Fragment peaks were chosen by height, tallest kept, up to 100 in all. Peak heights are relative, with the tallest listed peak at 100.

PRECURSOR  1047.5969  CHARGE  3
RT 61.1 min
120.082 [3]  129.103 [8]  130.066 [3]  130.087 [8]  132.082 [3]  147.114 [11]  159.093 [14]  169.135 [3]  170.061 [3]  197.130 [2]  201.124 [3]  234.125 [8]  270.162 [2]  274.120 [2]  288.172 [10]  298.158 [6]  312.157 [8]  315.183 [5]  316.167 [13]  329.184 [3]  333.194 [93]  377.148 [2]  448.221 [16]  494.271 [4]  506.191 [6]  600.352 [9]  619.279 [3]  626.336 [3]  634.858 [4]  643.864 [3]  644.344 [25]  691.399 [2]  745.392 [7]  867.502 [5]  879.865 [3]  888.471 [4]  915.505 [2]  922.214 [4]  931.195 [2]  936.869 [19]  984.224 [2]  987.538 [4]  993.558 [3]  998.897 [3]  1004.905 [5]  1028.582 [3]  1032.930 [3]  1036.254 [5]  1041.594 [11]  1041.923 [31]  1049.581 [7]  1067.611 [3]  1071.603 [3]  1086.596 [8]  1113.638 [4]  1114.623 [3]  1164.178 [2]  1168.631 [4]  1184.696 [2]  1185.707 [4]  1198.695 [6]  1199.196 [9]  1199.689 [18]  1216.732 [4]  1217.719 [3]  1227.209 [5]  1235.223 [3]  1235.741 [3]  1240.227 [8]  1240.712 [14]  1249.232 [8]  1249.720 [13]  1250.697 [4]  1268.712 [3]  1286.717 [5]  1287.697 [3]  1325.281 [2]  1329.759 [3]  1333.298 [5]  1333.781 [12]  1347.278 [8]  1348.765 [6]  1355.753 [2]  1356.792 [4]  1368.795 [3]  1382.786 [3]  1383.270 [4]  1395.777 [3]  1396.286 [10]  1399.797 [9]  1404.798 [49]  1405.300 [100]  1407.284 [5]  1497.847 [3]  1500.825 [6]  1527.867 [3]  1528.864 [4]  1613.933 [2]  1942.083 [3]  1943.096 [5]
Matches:
* NFDEILRVVISLQLTAEKRVATPVDWK | high, 99%
Mass error: +9.4 ppm | Explained intensity: 76% | Bond coverage: 19 of 26 | Organism: Homo sapiens
Interpreted peaks: 120.082 imm(F); 129.103 y1-H2O+; 130.087 y1-NH3+; 147.114 y1+; 159.093 imm(W); 169.135 int PV-CO; 197.130 int PV; 201.124 int IS; 234.125 a2+; 312.157 int PVD; 315.183 y2-H2O+; 316.167 y2-NH3+; 329.184 int SLQ; 333.194 y2+; 377.148 b3+; 448.221 y3+; 494.271 b8++; 506.191 b4+; 600.352 b10++; 619.279 b5+; 626.336 y5-H2O+; 634.858 b11-H2O++; 643.864 b11++; 644.344 y5+; 691.399 b12-H2O++; 745.392 y6+; 888.471 b7+; 915.505 y8+; 922.214 y24+++; 987.538 b8+; 1041.594 p-H2O+++; 1041.923 p-NH3+++; 1071.603 y9+; 1086.596 b9+; 1113.638 b19++; 1198.695 b21++; 1199.196 b21++ isotope; 1199.689 b10+; 1240.227 b22-H2O++; 1240.712 b22-NH3++; 1249.232 b22++; 1268.712 b11-H2O+; 1286.717 b11+; 1347.278 b24++; 1382.786 b12-NH3+; 1395.777 b25-H2O++; 1396.286 b25-NH3++; 1399.797 b12+; 1404.798 b25++; 1405.300 b25++ isotope; 1497.847 b26++; 1500.825 y13+; 1527.867 b13+; 1528.864 b13+ isotope; 1613.933 y14+; 1942.083 b17+; 1943.096 b17+ isotope

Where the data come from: Species: Homo sapiens. The peptides result from digestion with trypsin. Tandem mass spectra were obtained by HCD.